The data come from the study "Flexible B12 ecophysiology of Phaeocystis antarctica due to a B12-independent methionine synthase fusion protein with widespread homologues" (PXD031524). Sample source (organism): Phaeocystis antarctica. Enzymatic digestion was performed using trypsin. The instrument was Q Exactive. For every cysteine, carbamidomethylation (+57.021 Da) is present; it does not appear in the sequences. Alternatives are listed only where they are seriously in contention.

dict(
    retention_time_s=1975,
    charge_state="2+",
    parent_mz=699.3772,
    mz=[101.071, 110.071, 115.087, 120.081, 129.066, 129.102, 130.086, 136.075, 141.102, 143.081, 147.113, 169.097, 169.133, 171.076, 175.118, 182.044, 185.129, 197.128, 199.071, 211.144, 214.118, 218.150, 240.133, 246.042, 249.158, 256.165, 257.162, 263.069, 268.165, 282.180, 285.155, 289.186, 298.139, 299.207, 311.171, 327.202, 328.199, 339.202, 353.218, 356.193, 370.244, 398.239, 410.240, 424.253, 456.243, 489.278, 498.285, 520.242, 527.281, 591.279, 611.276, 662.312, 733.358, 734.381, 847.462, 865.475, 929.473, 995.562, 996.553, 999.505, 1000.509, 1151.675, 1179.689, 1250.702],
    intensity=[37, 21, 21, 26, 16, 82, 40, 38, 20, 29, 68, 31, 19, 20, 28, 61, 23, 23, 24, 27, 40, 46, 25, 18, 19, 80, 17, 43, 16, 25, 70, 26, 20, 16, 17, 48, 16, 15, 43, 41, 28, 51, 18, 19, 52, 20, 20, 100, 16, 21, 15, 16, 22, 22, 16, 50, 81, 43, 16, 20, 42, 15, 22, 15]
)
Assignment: AALAAAPVAAAPM[+15.9949]EK [0.99]
Modifications: oxidation on M13 | Calculated monoisotopic mass: 1396.7384 Da | Mass error: +1.0 ppm | Matched intensity: 49% | Bonds covered: 10 of 14 | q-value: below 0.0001 | Neutral mass: 1396.740 Da
Interpreted peaks:
115.087,a2
129.102,y1-H2O
130.086,y1-NH3
143.081,b2
147.113,y1
214.118,internal AAA
240.133,internal AAP
256.165,b3
268.165,internal APV
299.207,a4
311.171,internal AAAP
327.202,b4
339.202,internal AAPV
370.244,a5
398.239,b5
410.240,internal PVAAA
456.243,y4-CH4SO
520.242,y4
527.281,y5-CH4SO
591.279,y5
662.312,y6
733.358,y7
865.475,y9-CH4SO
929.473,y9
1000.509,y10